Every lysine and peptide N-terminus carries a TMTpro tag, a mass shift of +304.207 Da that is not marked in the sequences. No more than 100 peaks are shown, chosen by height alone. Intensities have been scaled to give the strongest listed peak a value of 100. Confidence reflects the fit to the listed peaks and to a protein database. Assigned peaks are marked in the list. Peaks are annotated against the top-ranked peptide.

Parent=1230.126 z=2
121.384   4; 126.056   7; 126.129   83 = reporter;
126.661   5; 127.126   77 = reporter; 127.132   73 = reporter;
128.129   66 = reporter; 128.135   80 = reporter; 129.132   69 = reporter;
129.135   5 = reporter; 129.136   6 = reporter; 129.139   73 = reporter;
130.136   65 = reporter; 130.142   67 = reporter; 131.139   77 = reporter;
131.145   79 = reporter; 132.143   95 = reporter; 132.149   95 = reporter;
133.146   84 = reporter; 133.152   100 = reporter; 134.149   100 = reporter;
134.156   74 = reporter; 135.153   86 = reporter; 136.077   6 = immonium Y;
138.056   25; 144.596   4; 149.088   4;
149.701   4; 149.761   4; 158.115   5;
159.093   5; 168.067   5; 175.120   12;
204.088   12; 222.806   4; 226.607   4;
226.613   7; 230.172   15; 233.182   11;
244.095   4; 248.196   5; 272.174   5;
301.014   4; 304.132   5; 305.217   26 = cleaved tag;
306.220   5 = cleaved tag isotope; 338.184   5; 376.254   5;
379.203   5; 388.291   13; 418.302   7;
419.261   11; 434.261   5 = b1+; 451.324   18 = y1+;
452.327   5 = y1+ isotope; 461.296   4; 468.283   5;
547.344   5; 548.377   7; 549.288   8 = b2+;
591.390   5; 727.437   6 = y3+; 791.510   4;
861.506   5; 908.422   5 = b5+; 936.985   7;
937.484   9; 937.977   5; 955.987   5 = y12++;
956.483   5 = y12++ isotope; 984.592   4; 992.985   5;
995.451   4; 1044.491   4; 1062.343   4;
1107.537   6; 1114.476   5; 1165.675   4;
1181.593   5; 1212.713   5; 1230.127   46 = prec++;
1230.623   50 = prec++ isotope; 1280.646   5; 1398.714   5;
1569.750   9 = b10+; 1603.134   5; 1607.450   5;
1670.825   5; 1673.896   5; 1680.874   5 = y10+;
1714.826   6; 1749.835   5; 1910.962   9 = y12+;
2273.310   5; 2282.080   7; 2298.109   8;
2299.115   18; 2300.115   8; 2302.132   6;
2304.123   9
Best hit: EDTEEYNLRDYFEK
Match probability: 0.99
Matched intensity: 80%; Backbone bonds with an ion: 7 of 13; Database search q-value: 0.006; Precursor neutral mass: 2458.237 Da; Order not shown by the fragments: T3-E4, Y6-D10, F12-E13

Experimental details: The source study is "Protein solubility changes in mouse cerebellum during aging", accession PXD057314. The sample under study is from Mus musculus. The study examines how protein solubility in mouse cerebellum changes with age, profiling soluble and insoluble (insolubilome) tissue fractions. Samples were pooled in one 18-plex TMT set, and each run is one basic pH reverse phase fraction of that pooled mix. Enzymatic digestion was performed using trypsin. How were the spectra acquired? On Orbitrap Exploris 480, using HCD.